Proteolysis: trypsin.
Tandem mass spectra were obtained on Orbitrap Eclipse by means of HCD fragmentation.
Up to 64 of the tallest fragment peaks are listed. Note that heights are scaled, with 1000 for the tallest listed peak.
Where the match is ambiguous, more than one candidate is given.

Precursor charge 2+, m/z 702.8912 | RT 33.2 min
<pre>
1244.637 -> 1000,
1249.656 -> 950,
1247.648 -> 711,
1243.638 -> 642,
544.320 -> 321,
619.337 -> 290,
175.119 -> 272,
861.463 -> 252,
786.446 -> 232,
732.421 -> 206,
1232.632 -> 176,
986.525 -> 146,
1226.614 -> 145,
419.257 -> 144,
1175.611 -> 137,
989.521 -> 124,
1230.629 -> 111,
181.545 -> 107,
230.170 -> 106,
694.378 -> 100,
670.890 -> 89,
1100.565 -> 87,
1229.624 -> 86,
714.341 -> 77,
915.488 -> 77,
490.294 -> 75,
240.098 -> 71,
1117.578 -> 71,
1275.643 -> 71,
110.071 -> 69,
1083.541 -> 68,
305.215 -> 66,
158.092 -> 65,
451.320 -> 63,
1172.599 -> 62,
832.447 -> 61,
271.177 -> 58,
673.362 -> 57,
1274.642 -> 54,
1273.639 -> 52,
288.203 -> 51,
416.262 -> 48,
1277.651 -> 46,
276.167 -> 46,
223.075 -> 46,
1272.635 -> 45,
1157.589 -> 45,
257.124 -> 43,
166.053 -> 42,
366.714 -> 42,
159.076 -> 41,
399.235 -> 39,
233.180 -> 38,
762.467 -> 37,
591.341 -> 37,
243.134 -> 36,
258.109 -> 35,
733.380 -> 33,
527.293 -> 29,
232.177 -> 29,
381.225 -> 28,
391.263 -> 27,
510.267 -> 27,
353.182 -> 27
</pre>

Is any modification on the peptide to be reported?
Yes. Reportable: a TMTpro tag on the N-terminus.

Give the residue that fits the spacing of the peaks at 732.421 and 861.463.
The match is glutamate (E): gap 129.042, residue mass 129.043.

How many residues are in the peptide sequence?
9 residues.

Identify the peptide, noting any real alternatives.
[TMTpro]-NAELEQQLR
Certainty: confident, 99%

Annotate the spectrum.
158.092 (y(1)-NH3); 175.119 (y(1)); 271.177 (y(2)-NH3); 288.203 (y(2)); 305.215 (intact tag); 391.263 (a(1)); 399.235 (y(3)-NH3); 416.262 (y(3)); 419.257 (b(1)); 490.294 (b(2)); 527.293 (y(4)-NH3); 544.320 (y(4)); 591.341 (a(3)); 619.337 (b(3)); 673.362 (y(5)); 694.378 (p-NH3++); 732.421 (b(4)); 786.446 (y(6)); 861.463 (b(5)); 915.488 (y(7)); 986.525 (y(8)); 989.521 (b(6)); 1117.578 (b(7))

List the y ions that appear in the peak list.
y1, y2, y3, y4, y5, y6, y7 and y8.

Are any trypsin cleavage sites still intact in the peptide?
Count: 0.